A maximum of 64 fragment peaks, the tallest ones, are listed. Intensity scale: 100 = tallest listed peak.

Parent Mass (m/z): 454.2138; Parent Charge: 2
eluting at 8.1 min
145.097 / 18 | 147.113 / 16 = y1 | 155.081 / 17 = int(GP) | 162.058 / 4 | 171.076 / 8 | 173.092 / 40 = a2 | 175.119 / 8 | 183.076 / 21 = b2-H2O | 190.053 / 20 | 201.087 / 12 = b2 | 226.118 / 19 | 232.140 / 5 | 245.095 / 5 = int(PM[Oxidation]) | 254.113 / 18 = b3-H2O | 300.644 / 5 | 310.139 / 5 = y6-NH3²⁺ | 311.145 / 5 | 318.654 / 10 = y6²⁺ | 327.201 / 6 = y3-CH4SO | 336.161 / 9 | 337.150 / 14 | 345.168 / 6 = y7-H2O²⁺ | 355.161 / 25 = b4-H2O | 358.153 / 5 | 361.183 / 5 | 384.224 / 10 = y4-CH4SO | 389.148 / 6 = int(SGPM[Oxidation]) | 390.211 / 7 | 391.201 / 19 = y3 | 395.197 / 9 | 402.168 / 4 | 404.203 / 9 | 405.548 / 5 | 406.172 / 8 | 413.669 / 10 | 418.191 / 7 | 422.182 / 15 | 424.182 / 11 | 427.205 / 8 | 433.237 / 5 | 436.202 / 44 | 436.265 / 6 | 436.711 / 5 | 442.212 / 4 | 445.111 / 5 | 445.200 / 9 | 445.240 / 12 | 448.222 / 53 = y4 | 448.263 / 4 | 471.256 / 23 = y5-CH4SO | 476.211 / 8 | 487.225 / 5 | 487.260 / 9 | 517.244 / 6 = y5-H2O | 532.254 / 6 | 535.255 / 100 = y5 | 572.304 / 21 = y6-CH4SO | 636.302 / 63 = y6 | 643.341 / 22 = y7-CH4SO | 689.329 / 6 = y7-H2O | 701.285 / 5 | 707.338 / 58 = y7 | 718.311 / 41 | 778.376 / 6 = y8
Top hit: EAATSGPM[Oxidation]K - 99%
Mods: oxidation on M8; Formula: C36H62N10O15S; Error: +1.5 ppm; Bond coverage: 7 of 8; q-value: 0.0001; Species: Toxoplasma gondii

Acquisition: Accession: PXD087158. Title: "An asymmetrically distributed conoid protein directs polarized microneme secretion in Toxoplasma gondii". Sample from Toxoplasma gondii ME49. Proximity-labelling proteomics in Toxoplasma gondii to map protein neighbourhoods of the inner conoid. CF5-TurboID samples were compared with cytosolic TurboID controls, and N- and C-terminal ICAT TurboID fusions were compared with matching controls, with two to three biological replicates each. Biotinylated proteins enriched on streptavidin magnetic beads, separated by SDS-PAGE, in-gel reduced, alkylated and trypsin-digested; peptides analysed by LC-MS/MS on Orbitrap Astral and Orbitrap Eclipse. Experimental condition: extract: streptavidin enrichment of biotinylated proteins, in-gel tryptic digest. Digestion protease: trypsin.